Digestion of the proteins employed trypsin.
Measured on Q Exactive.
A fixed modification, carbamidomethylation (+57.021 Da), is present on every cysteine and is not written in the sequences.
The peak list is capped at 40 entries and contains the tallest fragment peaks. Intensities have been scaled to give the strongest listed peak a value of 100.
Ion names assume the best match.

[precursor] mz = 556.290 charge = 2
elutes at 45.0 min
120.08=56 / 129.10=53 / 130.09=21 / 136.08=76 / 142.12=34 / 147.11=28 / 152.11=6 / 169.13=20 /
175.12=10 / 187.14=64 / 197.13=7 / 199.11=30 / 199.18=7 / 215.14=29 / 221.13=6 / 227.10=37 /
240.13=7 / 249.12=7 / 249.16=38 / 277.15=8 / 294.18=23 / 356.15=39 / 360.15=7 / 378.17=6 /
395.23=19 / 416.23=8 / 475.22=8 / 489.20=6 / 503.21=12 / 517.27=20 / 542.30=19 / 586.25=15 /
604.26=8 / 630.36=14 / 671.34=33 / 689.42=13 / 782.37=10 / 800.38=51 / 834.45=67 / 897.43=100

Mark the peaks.
y1 = 147.11, y2 = 294.18, y3 = 395.23, y4 = 542.30, y5 = 671.34, y6 = 800.38, y7 = 897.43, b2 = 215.14, y1-H2O = 129.10, y1-NH3 = 130.09, y2-NH3 = 277.15, y6-H2O = 782.37, b2-H2O = 197.13, a2 = 187.14, internal TP = 199.11, internal FT-CO = 221.13, internal PE = 227.10, internal FT = 249.12, internal PEE = 356.15, internal EFT-H2O = 360.15, internal EFT = 378.17, internal PEEF = 503.21, Imm-F = 120.08

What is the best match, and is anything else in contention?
{"ITPEEFTFK": "99%"}

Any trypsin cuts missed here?
No site was missed.

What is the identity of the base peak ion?
m/z 897.43, ion y7, the last 7 residues (PEEFTFK), charge 1+.

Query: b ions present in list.
b2.